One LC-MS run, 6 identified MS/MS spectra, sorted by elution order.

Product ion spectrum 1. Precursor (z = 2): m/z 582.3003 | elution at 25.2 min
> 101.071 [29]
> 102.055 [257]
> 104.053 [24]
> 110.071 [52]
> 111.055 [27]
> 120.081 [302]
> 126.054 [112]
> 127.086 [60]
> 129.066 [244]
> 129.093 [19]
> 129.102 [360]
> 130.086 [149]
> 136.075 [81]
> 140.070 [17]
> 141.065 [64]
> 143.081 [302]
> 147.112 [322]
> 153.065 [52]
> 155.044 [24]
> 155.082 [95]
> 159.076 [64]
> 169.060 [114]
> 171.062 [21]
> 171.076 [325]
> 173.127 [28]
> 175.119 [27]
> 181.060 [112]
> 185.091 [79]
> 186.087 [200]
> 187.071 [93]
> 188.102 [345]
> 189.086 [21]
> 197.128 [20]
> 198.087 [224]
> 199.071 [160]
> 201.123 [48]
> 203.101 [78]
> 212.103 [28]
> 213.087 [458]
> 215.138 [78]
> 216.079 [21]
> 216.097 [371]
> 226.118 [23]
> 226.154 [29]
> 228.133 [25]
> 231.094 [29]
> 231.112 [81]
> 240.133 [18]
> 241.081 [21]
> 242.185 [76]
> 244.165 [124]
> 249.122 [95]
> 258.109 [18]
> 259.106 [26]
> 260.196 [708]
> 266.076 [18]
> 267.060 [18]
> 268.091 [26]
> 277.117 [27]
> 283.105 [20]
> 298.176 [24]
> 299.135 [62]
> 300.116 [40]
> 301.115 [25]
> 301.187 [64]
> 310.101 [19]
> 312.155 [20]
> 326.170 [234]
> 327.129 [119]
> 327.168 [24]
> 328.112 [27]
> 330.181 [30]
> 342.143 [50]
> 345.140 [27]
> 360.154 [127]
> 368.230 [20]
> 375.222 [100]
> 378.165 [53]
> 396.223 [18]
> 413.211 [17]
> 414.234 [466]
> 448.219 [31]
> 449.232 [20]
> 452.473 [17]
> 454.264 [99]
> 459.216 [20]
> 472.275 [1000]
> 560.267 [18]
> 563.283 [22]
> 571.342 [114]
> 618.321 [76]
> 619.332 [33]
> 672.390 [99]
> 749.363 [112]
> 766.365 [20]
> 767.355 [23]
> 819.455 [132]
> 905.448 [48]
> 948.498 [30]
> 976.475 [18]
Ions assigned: 472.28 is y4 | 260.20 is y2 | 213.09 is PD internal | 216.10 is b2 | 129.10 is y1-18 | 188.10 is a2 | 147.11 is y1 | 120.08 is immonium F | 102.06 is immonium E | 326.17 is PDL internal | 198.09 is b2-18 | 199.07 is b2-17 | 130.09 is y1-17 | 819.46 is y7 | 360.15 is TEF-18 internal | 327.13 is b3-18 | 571.34 is y5 | 375.22 is y3 | 454.26 is y4-18 | 672.39 is y6 | 249.12 is FT internal | 231.11 is FT-18 internal | 185.09 is PD-28 internal | 242.19 is y2-18 | 378.17 is TEF internal | 201.12 is TV internal | 948.50 is y8 | 173.13 is TV-28 internal | 328.11 is b3-17 | 277.12 is EF internal | 345.14 is b3 | 259.11 is EF-18 internal | 298.18 is TVP internal | 312.16 is VPD internal | 197.13 is VP internal
Matches: {"NTEFTVPDLK": "high"}
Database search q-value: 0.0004
Organism: Homo sapiens
Observed mass: 1162.586 Da
Order taken from the database: N1-T2

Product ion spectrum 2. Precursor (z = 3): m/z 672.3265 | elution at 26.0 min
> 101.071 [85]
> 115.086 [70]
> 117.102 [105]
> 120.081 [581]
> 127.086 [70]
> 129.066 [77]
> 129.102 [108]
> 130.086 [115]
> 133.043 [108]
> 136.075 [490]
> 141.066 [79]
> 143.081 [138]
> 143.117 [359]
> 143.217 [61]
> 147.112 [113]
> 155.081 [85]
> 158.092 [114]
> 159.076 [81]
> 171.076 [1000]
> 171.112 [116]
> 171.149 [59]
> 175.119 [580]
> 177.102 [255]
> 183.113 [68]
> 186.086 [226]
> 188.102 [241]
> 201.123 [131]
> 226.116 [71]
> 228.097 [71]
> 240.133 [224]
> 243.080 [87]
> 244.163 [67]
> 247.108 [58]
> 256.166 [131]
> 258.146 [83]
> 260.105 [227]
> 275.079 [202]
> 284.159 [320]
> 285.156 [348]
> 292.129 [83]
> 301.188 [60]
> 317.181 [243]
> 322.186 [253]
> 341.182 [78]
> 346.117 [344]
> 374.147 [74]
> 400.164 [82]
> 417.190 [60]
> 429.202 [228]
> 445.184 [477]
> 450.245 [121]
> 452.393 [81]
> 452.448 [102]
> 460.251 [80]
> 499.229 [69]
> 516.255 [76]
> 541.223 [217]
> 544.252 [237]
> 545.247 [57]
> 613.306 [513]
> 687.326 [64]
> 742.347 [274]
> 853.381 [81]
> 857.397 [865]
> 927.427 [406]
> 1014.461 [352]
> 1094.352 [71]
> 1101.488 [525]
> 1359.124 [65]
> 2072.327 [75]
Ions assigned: 120.08 is immonium F | 175.12 is y1 | 1101.49 is y9 | 613.31 is y4 | 136.08 is immonium Y | 445.18 is b4 | 927.43 is y7 | 1014.46 is y8 | 285.16 is NAV internal | 346.12 is C(+57.02)NA internal | 742.35 is y5 | 322.19 is y2 | 544.25 is b5 | 260.11 is b2 | 240.13 is VTG-18 internal | 450.25 is y3 | 158.09 is y1-17 | 133.04 is immonium C(cam) | 101.07 is immonium Q | 258.15 is VTG internal | 853.38 is y6-17 | 516.26 is a5 | 374.15 is b3 | 417.19 is a4
Matches: {"VC(+57.02)NAVVTGLSSGQEYQFR": "high"}
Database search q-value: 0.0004
Organism: Homo sapiens
Observed mass: 2013.958 Da
Order taken from the database: V1-C2, V6-L9, G12-Q13

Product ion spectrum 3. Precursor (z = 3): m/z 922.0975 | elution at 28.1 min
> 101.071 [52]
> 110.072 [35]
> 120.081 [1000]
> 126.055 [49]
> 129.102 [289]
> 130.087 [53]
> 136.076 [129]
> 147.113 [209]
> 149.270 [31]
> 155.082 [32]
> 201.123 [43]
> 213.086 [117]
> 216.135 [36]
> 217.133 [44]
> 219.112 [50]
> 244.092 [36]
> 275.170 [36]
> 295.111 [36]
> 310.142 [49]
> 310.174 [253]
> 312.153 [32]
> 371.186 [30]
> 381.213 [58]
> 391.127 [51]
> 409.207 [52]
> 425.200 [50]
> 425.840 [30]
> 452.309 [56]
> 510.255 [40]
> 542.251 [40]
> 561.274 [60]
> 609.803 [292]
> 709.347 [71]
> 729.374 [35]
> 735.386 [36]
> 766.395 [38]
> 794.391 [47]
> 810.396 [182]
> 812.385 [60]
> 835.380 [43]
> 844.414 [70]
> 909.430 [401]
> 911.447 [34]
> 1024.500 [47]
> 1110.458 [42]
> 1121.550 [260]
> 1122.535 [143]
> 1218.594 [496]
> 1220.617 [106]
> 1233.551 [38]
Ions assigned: 120.08 is immonium F | 1218.59 is y11 | 609.80 is y11^2+ | 129.10 is y1-18 | 1121.55 is y10 | 310.17 is y2 | 147.11 is y1 | 810.40 is y7 | 136.08 is immonium Y | 213.09 is PD internal | 709.35 is y6 | 561.27 is y10^2+ | 130.09 is y1-17 | 409.21 is PPDV internal | 101.07 is immonium Q | 391.13 is DQM(+15.99) internal | 219.11 is FA internal | 425.20 is y3 | 1024.50 is y9 | 201.12 is VT internal | 835.38 is b7 | 1110.46 is b9 | 510.26 is PPDVT internal | 295.11 is M(+15.99)F internal | 216.14 is SK internal | 244.09 is DQ internal | 312.15 is PDV internal
Matches: {"FSKEEVDQM(+15.99)FAAFPPDVTGNLDYK": "fairly high"}
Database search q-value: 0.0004
Organism: Homo sapiens
Observed mass: 2763.271 Da
Order taken from the database: F1-D7, Q8-M9, F10-F13, D16-V17, G19-L21

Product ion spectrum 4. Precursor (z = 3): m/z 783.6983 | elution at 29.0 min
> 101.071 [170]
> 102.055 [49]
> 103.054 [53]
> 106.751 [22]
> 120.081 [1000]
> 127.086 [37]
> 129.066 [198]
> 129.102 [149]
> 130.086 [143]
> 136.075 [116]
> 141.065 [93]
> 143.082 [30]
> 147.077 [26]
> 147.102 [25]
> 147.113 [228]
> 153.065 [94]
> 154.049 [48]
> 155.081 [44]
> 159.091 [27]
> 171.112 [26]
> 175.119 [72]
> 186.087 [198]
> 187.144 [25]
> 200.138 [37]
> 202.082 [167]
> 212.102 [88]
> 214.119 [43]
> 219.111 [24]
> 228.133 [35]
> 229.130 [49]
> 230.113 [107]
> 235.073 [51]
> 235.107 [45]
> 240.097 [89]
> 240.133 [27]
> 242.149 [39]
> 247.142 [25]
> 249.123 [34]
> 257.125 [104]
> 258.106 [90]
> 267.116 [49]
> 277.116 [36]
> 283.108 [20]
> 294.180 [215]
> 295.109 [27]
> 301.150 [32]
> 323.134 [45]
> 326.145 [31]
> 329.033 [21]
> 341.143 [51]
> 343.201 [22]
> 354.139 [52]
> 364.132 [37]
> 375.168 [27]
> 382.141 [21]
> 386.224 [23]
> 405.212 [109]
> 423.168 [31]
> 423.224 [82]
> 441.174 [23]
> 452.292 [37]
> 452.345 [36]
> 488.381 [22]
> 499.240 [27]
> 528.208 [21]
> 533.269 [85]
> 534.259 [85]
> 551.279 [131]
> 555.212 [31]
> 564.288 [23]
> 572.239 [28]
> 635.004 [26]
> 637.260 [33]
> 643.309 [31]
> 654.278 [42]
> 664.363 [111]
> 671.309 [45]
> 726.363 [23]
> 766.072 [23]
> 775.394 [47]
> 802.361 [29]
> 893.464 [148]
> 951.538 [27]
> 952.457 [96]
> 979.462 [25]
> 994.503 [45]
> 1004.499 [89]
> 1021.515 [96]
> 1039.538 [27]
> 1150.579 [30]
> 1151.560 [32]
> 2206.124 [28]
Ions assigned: 120.08 is immonium F | 147.11 is y1 | 294.18 is y2 | 186.09 is b3 | 129.07 is b2 | 101.07 is a2 | 202.08 is NS internal | 129.10 is y1-18 | 893.46 is y7 | 130.09 is y1-17 | 551.28 is y4 | 664.36 is y5 | 405.21 is y3-18 | 230.11 is QT internal | 257.13 is b4 | 1021.52 is y8 | 258.11 is EQ internal | 1004.50 is y8-17 | 240.10 is EQ-18 internal | 212.10 is QT-18 internal | 533.27 is y4-18 | 534.26 is y4-17 | 423.22 is y3 | 354.14 is b5-17 | 235.07 is SM(+15.99) internal | 229.13 is a4 | 102.06 is immonium E | 267.12 is M(+15.99)F-28 internal | 775.39 is y6-17 | 235.11 is FS internal | 671.31 is b8 | 214.12 is NV internal | 654.28 is b8-17 | 242.15 is QI internal | 364.13 is FSM(+15.99)-18 internal | 277.12 is FE internal | 249.12 is FE-28 internal | 301.15 is SNV internal | 643.31 is a8 | 555.21 is b7-17 | 1150.58 is y9 | 572.24 is b7 | 295.11 is M(+15.99)F internal | 247.14 is VF internal | 441.17 is b6-17 | 382.14 is FSM(+15.99) internal
Matches: {"AGGANSNVFSM(+15.99)FEQTQIQEFK": "high"}
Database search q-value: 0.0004
Organism: Homo sapiens
Observed mass: 2348.073 Da
Order taken from the database: A1-G2, N5-N7, F9-F12, T15-Q16

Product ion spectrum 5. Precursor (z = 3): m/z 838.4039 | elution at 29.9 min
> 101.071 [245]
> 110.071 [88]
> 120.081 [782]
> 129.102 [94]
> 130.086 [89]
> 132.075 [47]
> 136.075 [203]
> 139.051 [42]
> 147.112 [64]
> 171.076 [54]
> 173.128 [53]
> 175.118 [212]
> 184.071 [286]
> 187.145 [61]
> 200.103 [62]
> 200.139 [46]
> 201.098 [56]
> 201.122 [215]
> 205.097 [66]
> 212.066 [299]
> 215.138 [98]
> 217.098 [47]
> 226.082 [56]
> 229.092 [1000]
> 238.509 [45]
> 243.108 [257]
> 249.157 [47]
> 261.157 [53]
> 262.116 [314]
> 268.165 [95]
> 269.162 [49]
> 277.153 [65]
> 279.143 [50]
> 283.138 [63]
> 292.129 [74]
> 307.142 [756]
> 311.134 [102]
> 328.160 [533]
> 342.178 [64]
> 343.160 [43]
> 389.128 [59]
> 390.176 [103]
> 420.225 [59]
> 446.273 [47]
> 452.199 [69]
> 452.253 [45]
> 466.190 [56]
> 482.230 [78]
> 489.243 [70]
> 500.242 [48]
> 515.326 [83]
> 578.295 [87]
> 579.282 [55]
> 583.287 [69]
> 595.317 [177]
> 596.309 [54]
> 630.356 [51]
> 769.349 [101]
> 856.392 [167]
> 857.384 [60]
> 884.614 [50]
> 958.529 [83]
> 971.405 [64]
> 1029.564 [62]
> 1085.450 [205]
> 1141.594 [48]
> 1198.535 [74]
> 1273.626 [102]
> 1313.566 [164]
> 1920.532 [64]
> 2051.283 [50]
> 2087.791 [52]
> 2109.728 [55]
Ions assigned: 229.09 is b2 | 120.08 is immonium F | 307.14 is y2 | 328.16 is b3 | 262.12 is FN internal | 212.07 is b2-17 | 243.11 is NQ internal | 101.07 is immonium Q | 1085.45 is y9 | 136.08 is immonium Y | 595.32 is b6-18 | 1313.57 is y11 | 390.18 is FNQ internal | 311.13 is b3-17 | 769.35 is y6 | 215.14 is TL internal | 129.10 is y1-18 | 130.09 is y1-17 | 482.23 is b5-18 | 1198.54 is y10 | 489.24 is VFNQ internal | 583.29 is y4 | 277.15 is YI internal | 971.41 is y8 | 342.18 is NQV internal | 147.11 is y1 | 187.15 is TL-28 internal | 420.23 is y3 | 389.13 is DSGE internal | 201.10 is a2 | 500.24 is b5 | 249.16 is YI-28 internal | 343.16 is QVD internal
Matches: {"NNVATLVFNQVDINDSGEYIC(+57.02)K": "high"}
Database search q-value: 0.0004
Organism: Homo sapiens
Observed mass: 2512.190 Da
Order taken from the database: A4-T5, L6-V11, D15-S16, G17-E18

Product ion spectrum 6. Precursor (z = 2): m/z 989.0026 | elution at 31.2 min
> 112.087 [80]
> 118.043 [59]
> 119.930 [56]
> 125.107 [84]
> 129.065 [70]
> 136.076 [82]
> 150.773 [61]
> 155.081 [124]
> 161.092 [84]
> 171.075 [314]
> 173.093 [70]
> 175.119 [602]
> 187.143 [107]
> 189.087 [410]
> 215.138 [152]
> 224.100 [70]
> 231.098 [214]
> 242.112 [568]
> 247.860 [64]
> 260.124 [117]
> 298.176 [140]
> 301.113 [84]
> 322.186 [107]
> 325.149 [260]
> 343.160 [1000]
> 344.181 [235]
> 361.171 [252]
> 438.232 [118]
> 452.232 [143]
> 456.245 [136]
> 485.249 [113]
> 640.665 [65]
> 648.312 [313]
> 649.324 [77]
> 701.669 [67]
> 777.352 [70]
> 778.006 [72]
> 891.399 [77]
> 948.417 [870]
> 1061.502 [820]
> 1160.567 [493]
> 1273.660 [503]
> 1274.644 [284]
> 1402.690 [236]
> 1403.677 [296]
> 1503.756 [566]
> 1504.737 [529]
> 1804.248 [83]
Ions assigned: 343.16 is b4-18 | 948.42 is y7 | 1061.50 is y8 | 175.12 is y1 | 242.11 is b3-18 | 1273.66 is y10 | 1160.57 is y9 | 189.09 is b2 | 171.08 is b2-18 | 648.31 is y4 | 361.17 is b4 | 1402.69 is y11 | 344.18 is ITE internal | 231.10 is TE internal | 215.14 is TI internal | 456.25 is b5-18 | 155.08 is AT-18 internal | 260.12 is b3 | 485.25 is y3 | 187.14 is TI-28 internal | 322.19 is y2 | 301.11 is GNE internal | 161.09 is a2 | 136.08 is immonium Y | 112.09 is immonium R-17 | 891.40 is y6 | 777.35 is y5 | 173.09 is AT internal
Matches: {"TSATITELVIGNEYYFR": "high"}
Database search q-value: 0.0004
Organism: Homo sapiens
Observed mass: 1975.991 Da
Order taken from the database: T1-S2, I5-T6

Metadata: In terms of species, the sample is from Homo sapiens. Sample conditions: material: normal palmar fascia explant tissue; clinical group: normal (carpal tunnel surgery control). The peptides come from proteins digested with trypsin. Mass spectrometer: Q Exactive.